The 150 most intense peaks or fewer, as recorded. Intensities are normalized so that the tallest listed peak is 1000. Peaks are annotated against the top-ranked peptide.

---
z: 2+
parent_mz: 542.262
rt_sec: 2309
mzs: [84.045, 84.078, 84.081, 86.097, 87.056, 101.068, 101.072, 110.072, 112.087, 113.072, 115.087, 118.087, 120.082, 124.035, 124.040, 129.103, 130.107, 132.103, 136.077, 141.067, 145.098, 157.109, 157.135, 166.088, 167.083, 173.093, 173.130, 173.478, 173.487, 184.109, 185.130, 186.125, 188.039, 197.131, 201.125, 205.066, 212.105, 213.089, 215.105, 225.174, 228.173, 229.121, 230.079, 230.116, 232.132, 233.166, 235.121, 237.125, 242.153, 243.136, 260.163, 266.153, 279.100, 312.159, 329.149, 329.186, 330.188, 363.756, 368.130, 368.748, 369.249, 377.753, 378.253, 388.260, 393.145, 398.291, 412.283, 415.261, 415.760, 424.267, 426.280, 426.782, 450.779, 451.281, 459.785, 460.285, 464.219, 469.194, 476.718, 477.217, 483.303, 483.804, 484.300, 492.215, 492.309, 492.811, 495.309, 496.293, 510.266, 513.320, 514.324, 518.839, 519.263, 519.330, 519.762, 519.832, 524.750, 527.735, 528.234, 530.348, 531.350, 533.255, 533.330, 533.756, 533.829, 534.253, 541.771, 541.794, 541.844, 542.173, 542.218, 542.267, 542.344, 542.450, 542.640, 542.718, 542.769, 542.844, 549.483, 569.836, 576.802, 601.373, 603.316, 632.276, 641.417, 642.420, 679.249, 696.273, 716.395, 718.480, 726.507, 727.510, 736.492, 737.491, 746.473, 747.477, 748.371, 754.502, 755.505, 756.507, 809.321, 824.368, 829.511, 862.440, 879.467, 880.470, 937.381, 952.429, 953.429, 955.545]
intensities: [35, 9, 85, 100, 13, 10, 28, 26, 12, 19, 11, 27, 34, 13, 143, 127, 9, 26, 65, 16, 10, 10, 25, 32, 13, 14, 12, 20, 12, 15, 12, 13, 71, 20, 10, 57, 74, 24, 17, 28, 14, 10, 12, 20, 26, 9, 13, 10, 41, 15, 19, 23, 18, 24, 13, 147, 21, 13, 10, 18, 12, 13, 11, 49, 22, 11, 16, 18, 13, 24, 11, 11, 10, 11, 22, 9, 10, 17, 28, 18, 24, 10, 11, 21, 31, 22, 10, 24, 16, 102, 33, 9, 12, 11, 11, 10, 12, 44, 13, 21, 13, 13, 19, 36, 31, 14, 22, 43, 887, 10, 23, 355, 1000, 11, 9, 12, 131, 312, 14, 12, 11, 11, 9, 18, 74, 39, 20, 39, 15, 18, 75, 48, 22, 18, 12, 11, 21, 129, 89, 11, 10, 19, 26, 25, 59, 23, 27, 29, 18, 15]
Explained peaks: 132.103: y1 +I | 260.163: y2 +Q | 388.260: y3 +K | 601.373: y5 +NV | 716.395: y6 +D | 879.467: y7 +Y | 205.066: b2 +GM[Oxidation] | 368.130: b3 +Y | 696.273: b6 +DNV | 824.368: b7 +K | 952.429: b8 +Q | 476.718: b8^2+ | 242.153: y2-H2O | 243.136: y2-NH3 | 862.440: y7-NH3 | 141.067: b2-CH4SO | 632.276: b6-CH4SO | 679.249: b6-NH3 | 510.266: parent-CH4SO^2+ | 533.255: parent-H2O^2+ | 533.756: parent-NH3^2+ | 542.267: parent^2+ | 329.149: internal DNV | 393.145: internal YDN | 492.215: internal YDNV | 84.045: Q-NH3 immonium | 84.081: K-NH3 immonium | 86.097: L/I immonium | 87.056: N immonium | 101.072: Q immonium | 136.077: Y immonium | 477.217: b8^2+ isotope | 534.253: parent-NH3^2+ isotope | 880.470: y7 isotope | 953.429: b8 isotope
Sequence: GM[Oxidation]YDNVKQI
Posterior probability: 0.99
Modified residues: oxidation on M2 | Theoretical neutral mass: 1082.5066 Da | Intensity explained: 21% | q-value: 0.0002 | Protein: Zinc finger BED domain-containing protein 4 (ZBED4, O75132) | Protein's organism: Homo sapiens | Precursor neutral mass: 1082.509 Da | Stretches of unproven order: G1-M2, N5-V6

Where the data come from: Sample species: Homo sapiens. Take into account that no protease digestion was applied to these peptides. Recorded with HCD fragmentation (instrument: Orbitrap Fusion).